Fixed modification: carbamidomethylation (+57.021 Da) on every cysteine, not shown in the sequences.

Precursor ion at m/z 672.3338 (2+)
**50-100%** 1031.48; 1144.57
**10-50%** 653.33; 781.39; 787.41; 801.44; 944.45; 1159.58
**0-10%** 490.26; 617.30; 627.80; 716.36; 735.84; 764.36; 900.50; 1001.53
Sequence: AQLSYQYISDR (0.99)
Modified residues: none
Formula: C59H90N16O20
Precursor mass error: +1.0 ppm
Matched intensity: 77%
Protein's organism: Arabidopsis thaliana
Observed mass: 1342.653 Da
Residues whose order the peaks leave open: A1-Q2, I8-R11
Assignments: 490.26: y4; 653.33: y5; 781.39: y6; 944.45: y7; 1031.48: y8; 1144.57: y9; 764.36: y6-NH3

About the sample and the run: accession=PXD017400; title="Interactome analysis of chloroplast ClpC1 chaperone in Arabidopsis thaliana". The sample originates from Arabidopsis thaliana. Experimental condition: material: rosette leaf, StrepTactin affinity eluate. Protein cleavage by trypsin. Instrument of acquisition: Q Exactive.